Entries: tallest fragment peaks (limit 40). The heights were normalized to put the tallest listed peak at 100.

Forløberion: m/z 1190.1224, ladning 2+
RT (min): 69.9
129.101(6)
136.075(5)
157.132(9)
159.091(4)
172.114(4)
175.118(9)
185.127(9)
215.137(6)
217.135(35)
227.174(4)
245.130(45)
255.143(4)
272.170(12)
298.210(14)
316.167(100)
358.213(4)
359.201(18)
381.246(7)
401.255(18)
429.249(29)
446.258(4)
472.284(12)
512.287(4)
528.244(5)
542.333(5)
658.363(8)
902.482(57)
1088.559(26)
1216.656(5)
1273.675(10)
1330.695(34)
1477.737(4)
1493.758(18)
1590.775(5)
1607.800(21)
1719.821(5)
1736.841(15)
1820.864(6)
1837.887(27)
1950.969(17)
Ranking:
1. MIAILTENYGGKWPFWLSPR [0.99]
Molecular formula: C114H167N27O27S
Monoisotopic mass: 2378.2245 Da
Precursor mass error: +2.4 ppm
Matched intensity: 94%
From protein: Threonine--tRNA ligase 1, cytoplasmic (TARS1, P26639)
Residues: 600-619
Identified fragments:
136.075 → Imm-Y
157.132 → int. IA-CO
159.091 → Imm-W
175.118 → y1+
185.127 → int. IA
215.137 → int. LT
217.135 → a2+
227.174 → int. IL
245.130 → b2+
255.143 → y2-NH3+
272.170 → y2+
298.210 → int. IAI
316.167 → b3+
359.201 → y3+
401.255 → a4+
429.249 → b4+
472.284 → y4+
542.333 → b5+
658.363 → y5+
902.482 → y7+
1088.559 → y8+
1216.656 → y9+
1273.675 → y10+
1330.695 → y11+
1477.737 → b13+
1493.758 → y12+
1590.775 → y13-NH3+
1607.800 → y13+
1719.821 → y14-NH3+
1736.841 → y14+
1820.864 → y15-NH3+
1837.887 → y15+
1950.969 → y16+

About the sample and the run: Organism of origin: Homo sapiens. Recorded for this sample: clinical group: histologically normal; time: fetal; material: liver; extract: basic reversed-phase peptide fractionation; method: basic reversed-phase fractionation, LTQ Orbitrap Elite; fraction: 04. enzyme=trypsin. Fragmented using HCD.